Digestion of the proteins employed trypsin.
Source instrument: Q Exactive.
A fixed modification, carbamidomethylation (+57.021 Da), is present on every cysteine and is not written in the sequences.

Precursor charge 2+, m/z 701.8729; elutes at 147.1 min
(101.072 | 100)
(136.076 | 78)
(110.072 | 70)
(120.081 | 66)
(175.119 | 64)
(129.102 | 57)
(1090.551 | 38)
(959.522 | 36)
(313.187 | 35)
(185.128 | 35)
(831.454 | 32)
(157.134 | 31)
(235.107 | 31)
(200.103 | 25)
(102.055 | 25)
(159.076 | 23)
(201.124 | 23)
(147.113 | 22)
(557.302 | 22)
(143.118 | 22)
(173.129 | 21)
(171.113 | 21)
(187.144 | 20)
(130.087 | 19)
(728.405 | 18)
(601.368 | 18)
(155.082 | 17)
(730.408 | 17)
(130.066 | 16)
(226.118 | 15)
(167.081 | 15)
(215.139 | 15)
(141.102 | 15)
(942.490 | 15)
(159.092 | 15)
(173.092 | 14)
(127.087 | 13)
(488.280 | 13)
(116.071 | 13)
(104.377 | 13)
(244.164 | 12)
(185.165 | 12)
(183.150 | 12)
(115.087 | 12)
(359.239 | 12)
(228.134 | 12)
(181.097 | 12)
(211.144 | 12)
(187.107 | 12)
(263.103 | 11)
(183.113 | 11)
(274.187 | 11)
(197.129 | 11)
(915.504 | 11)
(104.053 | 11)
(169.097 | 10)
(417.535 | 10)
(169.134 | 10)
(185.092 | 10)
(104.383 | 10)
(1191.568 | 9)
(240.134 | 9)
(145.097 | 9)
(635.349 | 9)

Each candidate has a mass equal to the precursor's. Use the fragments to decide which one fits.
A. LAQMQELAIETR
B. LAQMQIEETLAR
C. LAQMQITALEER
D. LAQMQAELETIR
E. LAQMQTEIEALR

LAQMQTEIEALR, option E. Totals of matched b and y ions: 6 for A, 7 for B, 6 for C, 6 for D and 10 for E.

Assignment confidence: 99%
Interpreted peaks: imm. Q 101.07, imm. E 102.06, imm. M 104.05, a2 157.13, y1 175.12, b2 185.13, b3 313.19, y3 359.24, y4 488.28, y5 601.37, y6 730.41, y7 831.45, y8-NH3 942.49, y8 959.52, y9 1090.55